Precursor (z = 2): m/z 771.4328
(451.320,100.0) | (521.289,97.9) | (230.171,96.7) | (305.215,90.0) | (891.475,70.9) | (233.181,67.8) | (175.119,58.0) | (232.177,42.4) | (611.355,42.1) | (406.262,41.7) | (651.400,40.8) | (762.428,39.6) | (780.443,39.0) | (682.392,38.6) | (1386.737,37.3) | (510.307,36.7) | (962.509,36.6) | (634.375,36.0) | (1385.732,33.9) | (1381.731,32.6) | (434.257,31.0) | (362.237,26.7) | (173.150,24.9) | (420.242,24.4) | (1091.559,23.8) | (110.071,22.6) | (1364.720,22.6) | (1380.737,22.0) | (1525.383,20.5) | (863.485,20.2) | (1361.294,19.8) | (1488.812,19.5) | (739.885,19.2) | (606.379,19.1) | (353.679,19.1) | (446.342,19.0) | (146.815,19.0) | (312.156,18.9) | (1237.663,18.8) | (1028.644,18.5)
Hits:
1) (tmtpro)-TDLQEAEK(tmtpro) - 0.99
PTMs: a TMTpro tag on the N-terminus and a TMTpro tag on K8
Calculated monoisotopic mass: 1540.8594 Da
Error: -5.4 ppm
Matched intensity: 43%
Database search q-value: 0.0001
Protein: Protein phosphatase 1 regulatory subunit 12A (PPP1R12A, O14974)
Location: 702-709
Protein's organism: Homo sapiens
Neutral mass: 1540.851 Da
Specificity: one end was not made by the enzyme
Interpreted peaks: cleaved tag at 305.215, b1 at 406.262, y1 at 451.320, b2 at 521.289, a3 at 606.379, b3 at 634.375, y3 at 651.400, b4 at 762.428, y4 at 780.443, a5 at 863.485, b5 at 891.475, b6 at 962.509, b7 at 1091.559

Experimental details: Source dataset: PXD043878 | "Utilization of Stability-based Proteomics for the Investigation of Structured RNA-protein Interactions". Species of origin: Homo sapiens. Sample conditions: strain: LNCaP; material: nuclear lysate. The protease used was trypsin. The measurements used Orbitrap Exploris 480 as the mass spectrometer and HCD for fragmentation.